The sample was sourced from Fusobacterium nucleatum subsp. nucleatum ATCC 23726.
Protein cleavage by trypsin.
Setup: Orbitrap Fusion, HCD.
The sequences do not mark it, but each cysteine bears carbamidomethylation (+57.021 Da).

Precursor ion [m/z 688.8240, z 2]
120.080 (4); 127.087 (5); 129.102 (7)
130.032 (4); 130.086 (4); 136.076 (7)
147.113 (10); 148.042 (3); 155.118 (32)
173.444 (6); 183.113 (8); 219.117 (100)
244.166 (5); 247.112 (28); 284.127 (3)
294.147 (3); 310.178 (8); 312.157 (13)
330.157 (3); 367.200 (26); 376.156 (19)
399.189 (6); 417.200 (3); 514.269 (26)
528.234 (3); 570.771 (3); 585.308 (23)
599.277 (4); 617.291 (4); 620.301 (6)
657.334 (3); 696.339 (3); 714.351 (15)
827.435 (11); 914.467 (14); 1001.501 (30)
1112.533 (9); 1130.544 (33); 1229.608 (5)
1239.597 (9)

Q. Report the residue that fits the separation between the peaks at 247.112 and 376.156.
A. The match is glutamate (E): gap 129.044, residue mass 129.043.

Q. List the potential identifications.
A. M[Oxidation]VESSLEAFGYK 99%

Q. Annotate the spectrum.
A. a2+ (219.117), y10+ (1130.544), y9+ (1001.501), b2+ (247.112), y4+ (514.269), y3+ (367.200), y5+ (585.308), b3+ (376.156), y6+ (714.351), y8+ (914.467), b3-CH4SO+ (312.157), y7+ (827.435), y1+ (147.113), y10-H2O+ (1112.533), b2-CH4SO+ (183.113), y2+ (310.178), y1-H2O+ (129.102), imm. Y (136.076), b4-CH4SO+ (399.189), y11+ (1229.608), y1-NH3+ (130.086), imm. F (120.080), internal ESSL (417.200), y6-H2O+ (696.339)

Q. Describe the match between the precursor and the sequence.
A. Calc. m/z 688.8238, error +0.3 ppm.

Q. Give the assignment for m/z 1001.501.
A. The peak at m/z 1001.501 belongs to y9+, i.e. the last 9 residues (SSLEAFGYK), charge 1+.

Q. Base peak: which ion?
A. m/z 219.117 = a2+; the first 2 residues (MV), charge 1+, minus CO.

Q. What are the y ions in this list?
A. y1, y2, y3, y4, y5, y6, y7, y8, y9, y10 and y11.